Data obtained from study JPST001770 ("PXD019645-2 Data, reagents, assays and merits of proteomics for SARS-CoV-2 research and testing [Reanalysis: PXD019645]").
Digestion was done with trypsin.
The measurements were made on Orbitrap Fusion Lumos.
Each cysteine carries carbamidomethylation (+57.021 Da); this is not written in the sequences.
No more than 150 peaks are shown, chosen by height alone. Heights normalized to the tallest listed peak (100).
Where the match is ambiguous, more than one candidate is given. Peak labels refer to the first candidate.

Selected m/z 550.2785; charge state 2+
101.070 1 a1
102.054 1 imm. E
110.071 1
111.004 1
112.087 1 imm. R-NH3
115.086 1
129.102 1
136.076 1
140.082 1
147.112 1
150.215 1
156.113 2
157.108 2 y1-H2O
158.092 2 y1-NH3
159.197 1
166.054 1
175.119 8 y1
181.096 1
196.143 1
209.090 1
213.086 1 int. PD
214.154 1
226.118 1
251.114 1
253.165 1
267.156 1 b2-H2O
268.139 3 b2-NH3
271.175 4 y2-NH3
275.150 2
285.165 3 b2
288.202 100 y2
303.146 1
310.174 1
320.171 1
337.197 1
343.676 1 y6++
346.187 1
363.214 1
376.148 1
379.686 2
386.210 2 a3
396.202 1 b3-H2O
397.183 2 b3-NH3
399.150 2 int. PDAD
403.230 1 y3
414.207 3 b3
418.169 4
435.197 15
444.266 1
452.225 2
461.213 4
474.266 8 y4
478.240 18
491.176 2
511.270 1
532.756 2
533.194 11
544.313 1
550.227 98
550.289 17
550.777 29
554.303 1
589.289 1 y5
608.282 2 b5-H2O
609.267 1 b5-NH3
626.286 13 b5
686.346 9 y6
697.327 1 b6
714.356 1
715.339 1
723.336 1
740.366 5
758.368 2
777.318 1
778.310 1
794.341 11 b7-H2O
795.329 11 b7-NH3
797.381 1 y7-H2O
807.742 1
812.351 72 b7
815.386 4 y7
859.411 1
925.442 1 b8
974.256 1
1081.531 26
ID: QREPDADIR [very high]
Modified residues: none; Precursor error: +0.6 ppm; Bond coverage: 7 of 8; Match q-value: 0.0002; Precursor neutral mass: 1098.542 Da